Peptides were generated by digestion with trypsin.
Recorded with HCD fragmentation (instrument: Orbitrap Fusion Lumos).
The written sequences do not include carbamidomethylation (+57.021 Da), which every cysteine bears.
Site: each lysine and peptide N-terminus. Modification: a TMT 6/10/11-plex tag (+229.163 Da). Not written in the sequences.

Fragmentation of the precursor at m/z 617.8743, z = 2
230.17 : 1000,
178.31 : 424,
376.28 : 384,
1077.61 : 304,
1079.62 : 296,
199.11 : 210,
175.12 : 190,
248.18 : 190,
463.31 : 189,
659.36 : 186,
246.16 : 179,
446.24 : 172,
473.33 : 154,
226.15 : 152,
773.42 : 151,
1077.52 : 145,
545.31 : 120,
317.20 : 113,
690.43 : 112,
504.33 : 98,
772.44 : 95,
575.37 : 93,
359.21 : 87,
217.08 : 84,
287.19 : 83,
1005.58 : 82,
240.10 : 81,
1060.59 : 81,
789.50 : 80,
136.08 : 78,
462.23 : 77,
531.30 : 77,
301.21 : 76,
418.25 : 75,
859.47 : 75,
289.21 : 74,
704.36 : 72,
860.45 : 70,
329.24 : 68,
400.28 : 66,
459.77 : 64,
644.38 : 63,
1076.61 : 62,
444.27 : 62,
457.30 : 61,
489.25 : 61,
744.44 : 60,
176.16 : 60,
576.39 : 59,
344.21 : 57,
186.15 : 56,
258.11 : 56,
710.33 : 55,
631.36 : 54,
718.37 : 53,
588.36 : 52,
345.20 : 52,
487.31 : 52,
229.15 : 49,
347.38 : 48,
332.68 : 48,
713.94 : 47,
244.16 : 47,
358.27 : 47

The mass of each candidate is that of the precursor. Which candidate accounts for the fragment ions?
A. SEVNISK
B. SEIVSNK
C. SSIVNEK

The peptide is SEVNISK (A). Series b and y, matched ions: 11 for A, 6 for B and 4 for C.

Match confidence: 95%
Ions assigned: whole tag = 230.17 | a1+ = 289.21 | b1+ = 317.20 | y1-H2O+ = 358.27 | y1+ = 376.28 | a2+ = 418.25 | b2+ = 446.24 | y2+ = 463.31 | b3+ = 545.31 | y3+ = 576.39 | a4+ = 631.36 | b4+ = 659.36 | y4+ = 690.43 | a5+ = 744.44 | b5+ = 772.44 | y5+ = 789.50 | b6+ = 859.47